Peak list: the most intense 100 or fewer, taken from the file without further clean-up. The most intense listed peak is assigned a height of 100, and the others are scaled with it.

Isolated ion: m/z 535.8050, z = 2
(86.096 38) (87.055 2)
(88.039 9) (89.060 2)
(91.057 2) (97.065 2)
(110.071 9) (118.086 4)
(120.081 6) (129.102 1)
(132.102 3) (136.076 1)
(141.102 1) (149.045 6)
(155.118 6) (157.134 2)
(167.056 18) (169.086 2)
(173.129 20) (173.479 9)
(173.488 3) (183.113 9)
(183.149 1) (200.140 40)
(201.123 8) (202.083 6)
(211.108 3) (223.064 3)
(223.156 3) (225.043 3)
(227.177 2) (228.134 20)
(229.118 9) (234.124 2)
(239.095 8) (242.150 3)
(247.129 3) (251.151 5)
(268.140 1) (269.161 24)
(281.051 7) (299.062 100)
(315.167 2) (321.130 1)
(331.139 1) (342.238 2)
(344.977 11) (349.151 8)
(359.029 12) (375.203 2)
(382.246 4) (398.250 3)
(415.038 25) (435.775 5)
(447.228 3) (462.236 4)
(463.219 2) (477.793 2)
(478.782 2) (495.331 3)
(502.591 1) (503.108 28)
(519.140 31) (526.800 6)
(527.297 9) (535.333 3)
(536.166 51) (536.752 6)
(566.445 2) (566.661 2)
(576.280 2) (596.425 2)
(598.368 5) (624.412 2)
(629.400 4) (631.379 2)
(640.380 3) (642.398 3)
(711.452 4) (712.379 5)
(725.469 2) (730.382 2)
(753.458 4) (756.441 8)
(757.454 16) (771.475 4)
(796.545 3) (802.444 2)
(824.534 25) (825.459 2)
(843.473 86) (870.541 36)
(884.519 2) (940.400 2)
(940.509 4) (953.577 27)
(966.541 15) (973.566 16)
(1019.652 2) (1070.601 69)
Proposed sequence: NLSNFLIHL
Probability: 0.99
Also possible: -
Theoretical neutral mass: 1069.5920 Da
Error: +3.2 ppm
Share of listed intensity explained: 36%
Protein: Protein YIPF1 (YIPF1, Q9Y548)
Location: 139-147
Taxon: Homo sapiens
Stretches of unproven order: none
Marked peaks: 132.102 (y1 +L), 269.161 (y2 +H), 382.246 (y3 +I), 495.331 (y4 +L), 642.398 (y5 +F), 756.441 (y6 +N), 843.473 (y7 +S), 478.782 (y8++ +L), 228.134 (b2 +NL), 315.167 (b3 +S), 576.280 (b5 +NF), 802.444 (b7 +LI), 251.151 (y2-H2O), 825.459 (y7-H2O), 211.108 (b2-NH3), 87.055 (a1), 200.140 (a2), 526.800 (p-H2O++), 1070.601 (p), 331.139 (int SNF-H2O), 349.151 (int SNF), 375.203 (int NFL), 462.236 (int LSNF), 86.096 (Imm-L/I), 110.071 (Imm-H), 120.081 (Imm-F)
Likely co-fragmented peptide: SIIQRLLEV (2+, m/z 535.83): 118.086 (y1), 201.123 (b2), 247.129 (y2), 598.368 (b5), 629.400 (y5), 711.452 (b6), 757.454 (y6), 824.534 (b7), 870.541 (y7), 953.577 (b8)

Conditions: Source species: Homo sapiens. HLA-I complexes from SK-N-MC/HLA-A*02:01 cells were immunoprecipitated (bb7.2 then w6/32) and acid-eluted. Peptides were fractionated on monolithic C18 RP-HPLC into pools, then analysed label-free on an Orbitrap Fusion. The sample: run type: fraction series; strain: SK-N-MC expressing HLA-A*02:01; material: cells; health: Ewing sarcoma; treatment: untreated; extract: HLA class I peptides (bb7.2 immunoprecipitation); fraction: 8. No protease was used to prepare these peptides. MS/MS acquired on Orbitrap Fusion.